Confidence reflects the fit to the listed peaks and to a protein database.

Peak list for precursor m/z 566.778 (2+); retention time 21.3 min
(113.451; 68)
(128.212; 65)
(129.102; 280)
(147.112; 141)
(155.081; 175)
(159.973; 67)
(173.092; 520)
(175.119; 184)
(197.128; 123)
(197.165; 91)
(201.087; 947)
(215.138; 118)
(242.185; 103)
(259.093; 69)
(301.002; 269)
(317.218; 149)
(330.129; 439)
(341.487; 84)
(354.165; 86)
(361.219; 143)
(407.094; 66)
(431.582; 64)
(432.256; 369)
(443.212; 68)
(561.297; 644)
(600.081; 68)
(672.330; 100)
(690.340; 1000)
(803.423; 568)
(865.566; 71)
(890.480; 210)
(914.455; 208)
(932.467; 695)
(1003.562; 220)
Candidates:
1. AEELEEAK(cm)R (confidence 0.75)
2. none of these (confidence 0.25)
Neutral mass: 1131.541 Da
Annotated peaks:
173.092  a(2)
175.119  y(1)
201.087  b(2)
259.093  internal-EE
330.129  b(3)
361.219  y(2)
432.256  y(3)
443.212  b(4)
561.297  y(4)
672.330  y(5)-H2O
690.340  y(5)
803.423  y(6)
914.455  y(7)-H2O
932.467  y(7)

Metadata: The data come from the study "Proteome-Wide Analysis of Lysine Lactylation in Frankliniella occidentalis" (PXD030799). Sample source (organism): Frankliniella sp. BIOUG14947-G11. Whole thrips ground in liquid nitrogen, urea lysis, TCA precipitation, trypsin digestion, anti-L-lactyllysine antibody immunoaffinity enrichment; nanoLC reversed-phase C18, 60 min gradient, Orbitrap data-dependent MS/MS (HCD). Experimental condition: material: whole insect; extract: anti-lactyllysine immunoaffinity enrichment. Proteolysis was carried out with trypsin. The fragmentation method was HCD, and the measurements were made on Q Exactive HF.